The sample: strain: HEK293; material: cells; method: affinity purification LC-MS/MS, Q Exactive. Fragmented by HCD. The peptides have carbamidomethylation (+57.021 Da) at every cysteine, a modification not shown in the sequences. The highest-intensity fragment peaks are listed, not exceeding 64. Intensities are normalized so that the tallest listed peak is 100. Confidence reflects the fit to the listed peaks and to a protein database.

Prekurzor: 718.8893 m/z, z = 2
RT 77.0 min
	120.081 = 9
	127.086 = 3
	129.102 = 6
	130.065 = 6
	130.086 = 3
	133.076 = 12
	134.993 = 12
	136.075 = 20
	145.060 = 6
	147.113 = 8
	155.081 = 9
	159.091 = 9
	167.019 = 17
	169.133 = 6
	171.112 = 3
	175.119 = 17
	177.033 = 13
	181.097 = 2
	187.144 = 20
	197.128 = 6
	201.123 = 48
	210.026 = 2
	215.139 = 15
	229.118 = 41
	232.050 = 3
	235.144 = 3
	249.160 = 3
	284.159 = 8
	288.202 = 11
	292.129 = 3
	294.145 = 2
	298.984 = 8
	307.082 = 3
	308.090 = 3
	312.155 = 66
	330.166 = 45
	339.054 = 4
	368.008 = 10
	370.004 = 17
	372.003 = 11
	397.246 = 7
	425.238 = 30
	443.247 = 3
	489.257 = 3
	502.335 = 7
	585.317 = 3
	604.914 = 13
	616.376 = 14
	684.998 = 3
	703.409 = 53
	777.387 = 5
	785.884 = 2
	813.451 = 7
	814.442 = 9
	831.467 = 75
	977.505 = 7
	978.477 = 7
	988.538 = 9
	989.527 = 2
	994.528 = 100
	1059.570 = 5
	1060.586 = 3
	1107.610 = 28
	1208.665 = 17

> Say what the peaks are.
y1+	175.119
y2+	288.202
y4+	502.335
y5+	616.376
y6+	703.409
y7+	831.467
y8+	994.528
y9+	1107.610
y10+	1208.665
b2+	229.118
b3+	330.166
b4+	443.247
y7-H2O+	813.451
y7-NH3+	814.442
y8-NH3+	977.505
y8-NH3++	489.257
b3-H2O+	312.155
b4-H2O+	425.238
a2+	201.123
int(LT-CO)	187.144
int(LT-H2O)	197.128
int(LT)	215.139
int(YQ)	292.129
immonium Y	136.075

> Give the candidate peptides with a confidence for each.
1. DLTLYQSNTILR, near certain

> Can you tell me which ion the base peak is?
At m/z 994.528 the ion is y8+, which denotes the last 8 residues (YQSNTILR), charge 1+.

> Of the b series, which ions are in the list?
b2, b3 and b4.

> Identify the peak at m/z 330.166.
Ion: b3+. m/z: 330.166. Corresponds to the first 3 residues (DLT), charge 1+.

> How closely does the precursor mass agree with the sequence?
The calculated m/z is 718.8908, so the error is -2.1 ppm.